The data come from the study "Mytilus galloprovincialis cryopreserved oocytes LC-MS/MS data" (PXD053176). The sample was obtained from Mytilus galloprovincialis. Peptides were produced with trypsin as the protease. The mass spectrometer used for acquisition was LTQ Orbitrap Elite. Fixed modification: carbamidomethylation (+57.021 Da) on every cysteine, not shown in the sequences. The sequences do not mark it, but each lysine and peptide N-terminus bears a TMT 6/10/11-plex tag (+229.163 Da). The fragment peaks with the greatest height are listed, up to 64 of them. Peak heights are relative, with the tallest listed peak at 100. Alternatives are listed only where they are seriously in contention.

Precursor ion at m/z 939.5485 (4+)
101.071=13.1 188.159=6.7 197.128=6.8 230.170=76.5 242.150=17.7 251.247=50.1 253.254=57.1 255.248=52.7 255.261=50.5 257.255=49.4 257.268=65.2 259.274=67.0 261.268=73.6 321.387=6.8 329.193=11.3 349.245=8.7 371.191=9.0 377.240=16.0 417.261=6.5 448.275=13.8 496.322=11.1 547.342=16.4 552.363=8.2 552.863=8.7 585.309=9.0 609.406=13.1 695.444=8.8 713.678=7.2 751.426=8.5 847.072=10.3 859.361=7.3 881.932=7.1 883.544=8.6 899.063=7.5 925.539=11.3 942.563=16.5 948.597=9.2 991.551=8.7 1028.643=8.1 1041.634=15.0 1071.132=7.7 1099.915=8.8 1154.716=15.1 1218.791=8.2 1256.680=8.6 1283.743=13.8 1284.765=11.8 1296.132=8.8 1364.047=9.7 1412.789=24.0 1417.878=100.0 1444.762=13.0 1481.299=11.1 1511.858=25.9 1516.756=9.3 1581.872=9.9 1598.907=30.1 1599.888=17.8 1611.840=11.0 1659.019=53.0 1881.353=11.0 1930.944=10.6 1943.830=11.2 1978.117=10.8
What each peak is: imm Q at 101.071; cleaved tag at 230.170; y3 at 329.193; a1 at 349.245; internal-EIQ at 371.191; b1 at 377.240; b2 at 448.275; b5^2+ at 496.322; b3 at 547.342; b6^2+ at 552.863; y5 at 585.309; b7^2+ at 609.406; y6-17 at 925.539; y6 at 942.563; y7 at 1041.634; y8 at 1154.716; y9 at 1283.743; y10 at 1412.789; b9 at 1417.878; y11 at 1511.858; y12-17 at 1581.872; y12 at 1598.907; b11 at 1659.019
Suggested sequence: FAVSKLIAEIQLEQQSVEELVKQQGPR (firm, 99%)
Modifications: only the fixed ones | Protein match: Vitellogenin (MGAL_10B083961, A0A8B6F3S5) | Organism: Mytilus galloprovincialis | Measured neutral mass: 3754.165 Da